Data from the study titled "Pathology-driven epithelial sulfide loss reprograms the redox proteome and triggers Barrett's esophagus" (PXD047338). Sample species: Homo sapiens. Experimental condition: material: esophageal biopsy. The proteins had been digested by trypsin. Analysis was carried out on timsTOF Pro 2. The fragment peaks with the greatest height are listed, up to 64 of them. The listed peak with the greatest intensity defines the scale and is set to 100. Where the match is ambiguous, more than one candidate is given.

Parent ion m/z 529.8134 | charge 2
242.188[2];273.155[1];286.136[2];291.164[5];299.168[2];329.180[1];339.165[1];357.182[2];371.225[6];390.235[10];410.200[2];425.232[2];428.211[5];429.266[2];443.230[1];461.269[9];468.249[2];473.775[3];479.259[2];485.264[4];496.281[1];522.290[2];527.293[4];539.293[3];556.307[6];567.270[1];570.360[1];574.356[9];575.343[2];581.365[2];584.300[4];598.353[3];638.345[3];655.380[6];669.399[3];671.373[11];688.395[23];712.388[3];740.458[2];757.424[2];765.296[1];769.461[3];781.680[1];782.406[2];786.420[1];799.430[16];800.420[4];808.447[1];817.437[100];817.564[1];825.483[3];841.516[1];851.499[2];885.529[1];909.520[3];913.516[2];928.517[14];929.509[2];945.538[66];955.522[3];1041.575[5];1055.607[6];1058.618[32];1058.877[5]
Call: IKENLAVGSK, confident, 99%
Mods: none
Calculated mass: 1057.6132 Da
Precursor mass error: -0.9 ppm
Explained intensity: 77%
Bonds covered: 8 of 9
Protein: Desmocollin-3 (DSC3, Q14574)
Residues: 480-489
Protein's organism: Homo sapiens
Observed mass: 1057.612 Da
Order not fixed by the main ion series: S9-K10
What each peak is: 291.164 = y3; 390.235 = y4; 461.269 = y5; 574.356 = y6; 688.395 = y7; 817.437 = y8; 945.538 = y9; 242.188 = b2; 371.225 = b3; 485.264 = b4; 598.353 = b5; 669.399 = b6; 825.483 = b8; 273.155 = y3-H2O; 671.373 = y7-NH3; 799.430 = y8-H2O; 800.420 = y8-NH3; 928.517 = y9-NH3; 468.249 = b4-NH3; 808.447 = b8-NH3; 570.360 = a5; 1058.618 = p; 299.168 = int(NLA); 428.211 = int(ENLA)